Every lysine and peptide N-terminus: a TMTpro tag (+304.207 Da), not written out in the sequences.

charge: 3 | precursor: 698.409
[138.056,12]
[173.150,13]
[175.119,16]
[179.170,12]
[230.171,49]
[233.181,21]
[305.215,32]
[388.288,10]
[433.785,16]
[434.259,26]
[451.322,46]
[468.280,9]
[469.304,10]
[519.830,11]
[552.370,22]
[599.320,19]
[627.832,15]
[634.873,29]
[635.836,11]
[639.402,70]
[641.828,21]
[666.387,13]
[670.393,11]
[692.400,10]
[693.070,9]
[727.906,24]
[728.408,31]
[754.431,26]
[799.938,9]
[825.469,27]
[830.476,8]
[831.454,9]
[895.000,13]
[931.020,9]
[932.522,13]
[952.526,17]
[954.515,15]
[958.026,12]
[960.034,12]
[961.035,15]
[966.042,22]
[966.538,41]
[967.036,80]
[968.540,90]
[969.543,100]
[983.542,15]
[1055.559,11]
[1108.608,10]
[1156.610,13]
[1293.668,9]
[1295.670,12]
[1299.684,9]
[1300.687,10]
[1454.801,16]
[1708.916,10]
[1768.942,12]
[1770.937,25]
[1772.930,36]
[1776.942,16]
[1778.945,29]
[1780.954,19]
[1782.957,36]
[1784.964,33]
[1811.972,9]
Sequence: EKATTEADSTK
Certainty: 99%
Modified residues: only the fixed ones
Elemental formula: C71[13C]21H156N16[15N]6O31
Monoisotopic mass: 2092.1833 Da
Cleavages seen: 10 of 10
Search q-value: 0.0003
Protein match: Zinc finger and BTB domain-containing protein 18 (Zbtb18, Q9WUK6)
Species: Mus musculus
Residues the ladder does not order: none
Assignments:
[138.056,12] = ?
[173.150,13] = ?
[175.119,16] = ?
[179.170,12] = ?
[230.171,49] = ?
[233.181,21] = ?
[305.215,32] = intact tag
[388.288,10] = ?
[433.785,16] = b2^2
[434.259,26] = b1
[451.322,46] = y1
[468.280,9] = ?
[469.304,10] = b3^2
[519.830,11] = b4^2
[552.370,22] = y2
[599.320,19] = ?
[627.832,15] = ?
[634.873,29] = b6^2
[635.836,11] = ?
[639.402,70] = y3
[641.828,21] = ?
[666.387,13] = ?
[670.393,11] = b7^2
[692.400,10] = precursor-H2O^3
[693.070,9] = ?
[727.906,24] = b8^2
[728.408,31] = b8^2 isotope
[754.431,26] = y4
[799.938,9] = ?
[825.469,27] = y5
[830.476,8] = y10^2
[831.454,9] = ?
[895.000,13] = ?
[931.020,9] = ?
[932.522,13] = ?
[952.526,17] = ?
[954.515,15] = y6
[958.026,12] = ?
[960.034,12] = ?
[961.035,15] = ?
[966.042,22] = ?
[966.538,41] = ?
[967.036,80] = ?
[968.540,90] = ?
[969.543,100] = ?
[983.542,15] = ?
[1055.559,11] = y7
[1108.608,10] = ?
[1156.610,13] = y8
[1293.668,9] = ?
[1295.670,12] = ?
[1299.684,9] = ?
[1300.687,10] = ?
[1454.801,16] = b8
[1708.916,10] = ?
[1768.942,12] = ?
[1770.937,25] = ?
[1772.930,36] = ?
[1776.942,16] = ?
[1778.945,29] = ?
[1780.954,19] = ?
[1782.957,36] = ?
[1784.964,33] = ?
[1811.972,9] = ?

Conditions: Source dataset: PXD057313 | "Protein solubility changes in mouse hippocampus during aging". Sample from Mus musculus. The sample: run type: fraction series; material: hippocampus; fraction: 40. enzyme=trypsin. Acquisition: HCD on Orbitrap Exploris 480.